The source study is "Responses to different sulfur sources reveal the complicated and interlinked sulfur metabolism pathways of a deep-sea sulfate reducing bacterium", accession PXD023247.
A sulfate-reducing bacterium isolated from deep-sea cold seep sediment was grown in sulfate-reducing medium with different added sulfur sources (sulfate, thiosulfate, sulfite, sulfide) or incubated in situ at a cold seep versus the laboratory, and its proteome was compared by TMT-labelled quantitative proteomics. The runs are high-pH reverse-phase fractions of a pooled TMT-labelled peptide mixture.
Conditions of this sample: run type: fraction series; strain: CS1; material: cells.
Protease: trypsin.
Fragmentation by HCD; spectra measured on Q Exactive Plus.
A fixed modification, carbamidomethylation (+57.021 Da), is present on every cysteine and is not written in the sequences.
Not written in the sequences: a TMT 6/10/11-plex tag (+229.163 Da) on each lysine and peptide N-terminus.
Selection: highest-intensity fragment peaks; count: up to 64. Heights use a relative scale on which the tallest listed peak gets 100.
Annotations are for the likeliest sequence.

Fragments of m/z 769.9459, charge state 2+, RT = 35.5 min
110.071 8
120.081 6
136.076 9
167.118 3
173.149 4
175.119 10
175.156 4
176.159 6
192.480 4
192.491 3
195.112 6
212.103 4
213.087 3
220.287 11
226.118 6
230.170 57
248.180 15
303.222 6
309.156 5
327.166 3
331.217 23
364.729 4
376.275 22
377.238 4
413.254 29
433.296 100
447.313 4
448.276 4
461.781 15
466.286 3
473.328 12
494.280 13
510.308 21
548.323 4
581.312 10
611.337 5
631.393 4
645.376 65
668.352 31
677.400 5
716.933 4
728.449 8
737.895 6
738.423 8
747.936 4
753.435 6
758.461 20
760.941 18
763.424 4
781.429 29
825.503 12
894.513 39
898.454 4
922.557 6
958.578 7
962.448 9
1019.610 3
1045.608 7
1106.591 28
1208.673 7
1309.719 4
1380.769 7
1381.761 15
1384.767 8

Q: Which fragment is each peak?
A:
376.275  y1 +K
433.296  y2 +G
548.323  y3 +D
645.376  y4 +P
758.461  y5 +L
958.578  y7 +SI
1045.608  y8 +S
1208.673  y9 +Y
331.217  b1 +T
494.280  b2 +Y
581.312  b3 +S
781.429  b5 +SI
894.513  b6 +L
1106.591  b8 +PD
763.424  b5-H2O
303.222  a1
466.286  a2
753.435  a5
760.941  p-H2O^2
213.087  PD internal
136.076  immonium Y
230.170  tag ion

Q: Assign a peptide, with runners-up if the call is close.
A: TYSSILPDGK
Conf.: 0.99